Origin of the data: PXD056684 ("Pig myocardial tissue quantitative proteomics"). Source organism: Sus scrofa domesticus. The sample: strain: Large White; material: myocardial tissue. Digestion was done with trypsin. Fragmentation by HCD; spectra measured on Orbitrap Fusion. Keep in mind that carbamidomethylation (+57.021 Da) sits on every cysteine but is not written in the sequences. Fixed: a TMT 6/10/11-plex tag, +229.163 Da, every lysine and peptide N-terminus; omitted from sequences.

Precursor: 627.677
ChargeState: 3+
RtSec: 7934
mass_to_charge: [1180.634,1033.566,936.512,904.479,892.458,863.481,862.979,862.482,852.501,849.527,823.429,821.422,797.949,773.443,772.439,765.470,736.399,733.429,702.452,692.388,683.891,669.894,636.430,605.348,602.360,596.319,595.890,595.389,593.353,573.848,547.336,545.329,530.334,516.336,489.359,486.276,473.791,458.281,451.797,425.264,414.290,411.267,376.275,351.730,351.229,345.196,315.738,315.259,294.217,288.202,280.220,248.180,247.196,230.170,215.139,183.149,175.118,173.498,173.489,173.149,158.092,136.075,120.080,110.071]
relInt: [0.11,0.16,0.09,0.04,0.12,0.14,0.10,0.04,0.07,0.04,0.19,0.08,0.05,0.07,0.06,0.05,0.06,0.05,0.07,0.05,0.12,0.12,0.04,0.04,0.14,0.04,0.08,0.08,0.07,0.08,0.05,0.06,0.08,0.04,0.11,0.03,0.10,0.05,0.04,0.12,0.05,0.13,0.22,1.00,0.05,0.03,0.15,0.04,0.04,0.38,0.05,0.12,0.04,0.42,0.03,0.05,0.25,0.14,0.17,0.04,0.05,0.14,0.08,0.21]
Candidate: DLFSEAHSEFLK 99%
Formula: C81[13C]8H135N17[15N]2O25; Observed mass: 1880.009 Da
Assigned peaks: 110.071 [imm H], 120.080 [imm F], 230.170 [tag ion], 345.196 [b1], 376.275 [y1], 458.281 [b2], 486.276 [y6-H2O++], 489.359 [y2], 605.348 [b3], 636.430 [y3], 765.470 [y4], 821.422 [b5], 852.501 [y5], 892.458 [b6]
Likely interfering peptide: KDFPLSGYVELR, 3+, precursor 628.03. Ions: 175.118 [y1], 288.202 [y2], 702.452 [b2], 736.399 [y6], 823.429 [y7], 849.527 [b3], 936.512 [y8], 1033.566 [y9], 1180.634 [y10]